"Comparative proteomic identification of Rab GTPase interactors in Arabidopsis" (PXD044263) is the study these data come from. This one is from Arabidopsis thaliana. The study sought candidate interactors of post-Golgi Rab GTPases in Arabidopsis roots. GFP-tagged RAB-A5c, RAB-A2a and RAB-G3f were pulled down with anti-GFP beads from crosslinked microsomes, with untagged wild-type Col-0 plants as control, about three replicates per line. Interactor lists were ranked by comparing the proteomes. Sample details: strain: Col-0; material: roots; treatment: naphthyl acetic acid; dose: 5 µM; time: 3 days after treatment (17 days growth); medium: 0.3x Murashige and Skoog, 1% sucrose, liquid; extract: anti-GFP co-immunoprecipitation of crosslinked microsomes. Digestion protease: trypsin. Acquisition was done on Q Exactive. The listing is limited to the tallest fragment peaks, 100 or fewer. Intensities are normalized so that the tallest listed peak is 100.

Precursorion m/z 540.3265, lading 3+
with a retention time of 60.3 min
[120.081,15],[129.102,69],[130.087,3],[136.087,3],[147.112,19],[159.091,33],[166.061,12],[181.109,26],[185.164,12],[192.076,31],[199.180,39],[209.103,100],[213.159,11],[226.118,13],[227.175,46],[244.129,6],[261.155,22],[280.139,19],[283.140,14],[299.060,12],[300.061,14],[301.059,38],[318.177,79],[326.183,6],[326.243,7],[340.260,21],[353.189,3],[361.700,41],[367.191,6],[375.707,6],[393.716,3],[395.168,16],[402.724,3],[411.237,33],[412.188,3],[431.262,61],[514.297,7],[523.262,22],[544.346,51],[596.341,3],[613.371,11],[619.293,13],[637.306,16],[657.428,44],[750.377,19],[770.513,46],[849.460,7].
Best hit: AHADKNIVIILIGNK (almost certain, 99%)
Mods: none | Mass error: +0.6 ppm | Explained intensity: 70% | Bonds covered: 12 of 14 | Neutral mass: 1617.958 Da
Peak identities:
y1-H2O 129.102
y1-NH3 130.087
y1 147.112
a2 181.109
int(IV-CO) 185.164
int(II-CO) 199.180
b2 209.103
int(IV) 213.159
int(II) 227.175
y2-NH3 244.129
y2 261.155
b3 280.139
y3 318.177
int(IVI) 326.243
int(IIL) 340.260
b4 395.168
y4 431.262
b5 523.262
y5 544.346
b6-H2O 619.293
b6 637.306
y6 657.428
y7 770.513
b8 849.460